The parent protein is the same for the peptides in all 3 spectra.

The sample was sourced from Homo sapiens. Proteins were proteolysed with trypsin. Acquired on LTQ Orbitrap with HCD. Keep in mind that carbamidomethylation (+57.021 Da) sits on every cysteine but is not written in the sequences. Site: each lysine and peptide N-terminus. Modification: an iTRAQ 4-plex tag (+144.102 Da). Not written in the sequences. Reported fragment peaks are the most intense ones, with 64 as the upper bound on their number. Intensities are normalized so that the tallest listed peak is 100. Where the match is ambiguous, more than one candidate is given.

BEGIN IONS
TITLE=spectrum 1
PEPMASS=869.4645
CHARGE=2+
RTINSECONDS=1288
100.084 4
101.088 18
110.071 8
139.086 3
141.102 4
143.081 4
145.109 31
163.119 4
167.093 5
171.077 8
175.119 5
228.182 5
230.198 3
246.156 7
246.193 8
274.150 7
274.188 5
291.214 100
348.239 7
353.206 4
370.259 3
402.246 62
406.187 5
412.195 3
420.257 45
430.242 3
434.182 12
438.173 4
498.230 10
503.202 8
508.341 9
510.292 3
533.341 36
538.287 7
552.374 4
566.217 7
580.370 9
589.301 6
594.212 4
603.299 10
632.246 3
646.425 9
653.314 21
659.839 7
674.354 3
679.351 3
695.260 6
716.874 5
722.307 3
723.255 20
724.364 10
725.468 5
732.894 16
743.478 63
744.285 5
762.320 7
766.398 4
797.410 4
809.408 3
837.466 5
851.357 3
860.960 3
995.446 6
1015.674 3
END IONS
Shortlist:
#1 ECCEKPLLEK [confident]
Peak labels: cleaved tag (145.109), a1 (246.156), b1 (274.150), y1-NH3 (274.188), y1 (291.214), internal KP (370.259), y2-H2O (402.246), a2 (406.187), y2 (420.257), b2 (434.182), b5(2+) (498.230), y6(2+) (508.341), y3 (533.341), a3 (566.217), b3 (594.212), b7(2+) (603.299), y4 (646.425), b8(2+) (659.839), a4 (695.260), internal CCEK (722.307), b4 (723.255), b9(2+) (724.364), y5-H2O (725.468), y9(2+) (732.894), y5 (743.478), b5 (995.446), y6 (1015.674)

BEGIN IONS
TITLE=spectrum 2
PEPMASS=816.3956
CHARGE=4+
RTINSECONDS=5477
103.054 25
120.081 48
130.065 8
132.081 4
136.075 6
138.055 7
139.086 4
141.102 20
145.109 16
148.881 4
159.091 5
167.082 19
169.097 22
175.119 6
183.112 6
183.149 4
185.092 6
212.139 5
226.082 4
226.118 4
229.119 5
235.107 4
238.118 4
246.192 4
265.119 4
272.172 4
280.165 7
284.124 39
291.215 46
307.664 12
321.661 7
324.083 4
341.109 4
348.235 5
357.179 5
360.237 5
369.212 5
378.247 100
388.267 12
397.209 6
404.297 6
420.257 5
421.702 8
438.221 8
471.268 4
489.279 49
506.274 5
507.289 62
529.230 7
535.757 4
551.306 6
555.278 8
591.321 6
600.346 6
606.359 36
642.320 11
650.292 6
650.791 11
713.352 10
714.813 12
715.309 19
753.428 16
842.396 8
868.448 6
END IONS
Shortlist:
#1 SHCIAEVENDEMPADLPSLAADFVESK [confident]
Peak labels: imm. F (120.081), internal PA-CO (141.102), cleaved tag (145.109), internal PS-H2O (167.082), internal PA (169.097), internal PS (185.092), internal EV (229.119), b3(2+) (265.119), internal PAD (284.124), y1 (291.215), b4(2+) (321.661), b5(2+) (357.179), y2-H2O (360.237), internal PSLA (369.212), y2 (378.247), internal PADL (397.209), b6(2+) (421.702), y3-H2O (489.279), y3 (507.289), b3 (529.230), b8(2+) (535.757), internal PSLAAD (555.278), y4 (606.359), b4 (642.320), b10(2+) (650.292), b5 (713.352), b11(2+) (714.813), b11(2+) M+1 (715.309), y5 (753.428), b6 (842.396), y6 (868.448)

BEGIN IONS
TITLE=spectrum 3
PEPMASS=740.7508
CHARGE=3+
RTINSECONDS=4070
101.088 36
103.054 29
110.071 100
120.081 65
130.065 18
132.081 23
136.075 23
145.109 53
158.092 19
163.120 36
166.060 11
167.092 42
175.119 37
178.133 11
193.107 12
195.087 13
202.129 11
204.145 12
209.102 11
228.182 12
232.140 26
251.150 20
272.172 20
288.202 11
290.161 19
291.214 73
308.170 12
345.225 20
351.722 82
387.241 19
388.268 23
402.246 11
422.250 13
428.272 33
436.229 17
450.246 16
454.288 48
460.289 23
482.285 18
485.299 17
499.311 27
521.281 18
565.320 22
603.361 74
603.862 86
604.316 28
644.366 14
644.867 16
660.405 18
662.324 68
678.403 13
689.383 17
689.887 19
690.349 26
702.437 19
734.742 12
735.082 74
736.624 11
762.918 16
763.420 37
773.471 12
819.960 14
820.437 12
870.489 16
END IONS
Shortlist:
#1 SLHTLFGDKLCTVATLR [confident]
Peak labels: imm. H (110.071), imm. F (120.081), cleaved tag (145.109), y1-NH3 (158.092), y1 (175.119), a1 (204.145), b1 (232.140), y2 (288.202), b2 (345.225), b6(2+) (422.250), a3 (454.288), y4 (460.289), b3 (482.285), b4-H2O (565.320), y9(2+) (603.361), y9(2+) M+1 (603.862), b9(2+) (644.366), b9(2+) M+1 (644.867), y6 (660.405), b5-H2O (678.403), y11(2+) (689.383), y11(2+) M+1 (689.887), p-H2O(3+) (734.742), p-NH3(3+) (735.082), y12(2+) (762.918), y7 (820.437)

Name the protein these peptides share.
Albumin (ALB, P02768).

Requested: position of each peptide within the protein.
SLHTLFGDKLCTVATLR (89-105), ECCEKPLLEK (301-310), SHCIAEVENDEMPADLPSLAADFVESK (311-337).

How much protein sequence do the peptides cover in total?
54 of 609 amino acid residues (9%).